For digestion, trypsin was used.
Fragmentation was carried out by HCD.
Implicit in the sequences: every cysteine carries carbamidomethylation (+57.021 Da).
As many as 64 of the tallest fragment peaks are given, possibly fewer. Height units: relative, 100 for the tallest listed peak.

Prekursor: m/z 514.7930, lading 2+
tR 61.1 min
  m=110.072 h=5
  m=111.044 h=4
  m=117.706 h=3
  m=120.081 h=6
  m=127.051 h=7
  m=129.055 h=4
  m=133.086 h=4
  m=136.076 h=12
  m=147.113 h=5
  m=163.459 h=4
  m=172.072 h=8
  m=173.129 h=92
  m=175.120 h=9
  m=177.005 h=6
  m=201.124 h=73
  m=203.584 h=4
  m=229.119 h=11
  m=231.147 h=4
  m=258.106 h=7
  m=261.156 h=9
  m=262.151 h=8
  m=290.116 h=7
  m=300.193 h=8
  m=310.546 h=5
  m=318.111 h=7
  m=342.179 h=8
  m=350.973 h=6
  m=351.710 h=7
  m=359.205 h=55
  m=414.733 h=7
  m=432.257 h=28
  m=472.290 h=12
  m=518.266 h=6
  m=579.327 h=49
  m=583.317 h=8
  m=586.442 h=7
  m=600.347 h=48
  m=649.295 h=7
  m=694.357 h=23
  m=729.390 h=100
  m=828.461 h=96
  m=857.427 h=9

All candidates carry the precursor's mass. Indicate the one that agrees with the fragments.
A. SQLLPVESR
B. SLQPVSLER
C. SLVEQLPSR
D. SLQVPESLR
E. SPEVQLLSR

Candidate C: SLVEQLPSR.

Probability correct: 99%
Fragment assignments: 175.12 y(1), 262.15 y(2), 359.21 y(3), 472.29 y(4), 600.35 y(5), 729.39 y(6), 828.46 y(7), 414.73 y(7)++, 201.12 b(2), 300.19 b(3), 342.18 y(3)-NH3, 583.32 y(5)-NH3, 173.13 a(2), 229.12 int VE